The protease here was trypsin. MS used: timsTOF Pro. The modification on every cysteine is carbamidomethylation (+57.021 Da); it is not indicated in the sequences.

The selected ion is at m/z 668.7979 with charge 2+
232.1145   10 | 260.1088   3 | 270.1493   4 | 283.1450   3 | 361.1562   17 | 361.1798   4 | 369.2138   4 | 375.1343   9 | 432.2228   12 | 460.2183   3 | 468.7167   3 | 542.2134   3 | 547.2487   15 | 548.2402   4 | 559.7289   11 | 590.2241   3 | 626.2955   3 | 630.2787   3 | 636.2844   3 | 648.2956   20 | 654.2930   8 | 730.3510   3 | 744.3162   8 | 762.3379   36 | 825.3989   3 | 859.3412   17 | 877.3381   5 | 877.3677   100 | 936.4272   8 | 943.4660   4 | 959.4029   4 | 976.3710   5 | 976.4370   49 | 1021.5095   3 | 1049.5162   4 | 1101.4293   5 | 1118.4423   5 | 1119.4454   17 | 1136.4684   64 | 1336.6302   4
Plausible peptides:
#1 SICVDNTDAEGR: 99%
Modified residues: only the fixed ones
Mass error: +6.5 ppm
Intensity explained: 78%
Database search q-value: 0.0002
Order not shown by the fragments: S1-I2, E10-R12
Ion assignments: 877.37: y8; 1136.47: y10; 976.44: y9; 762.34: y7; 648.30: y6; 1119.45: y10-NH3; 361.16: b3; 547.25: y5; 432.22: y4; 559.73: y10-H2O^2; 232.11: int(CV-CO); 375.13: int(CVD); 1118.44: y10-H2O; 959.40: y9-NH3; 361.18: y3; 460.22: b4; 630.28: y6-H2O; 260.11: int(CV)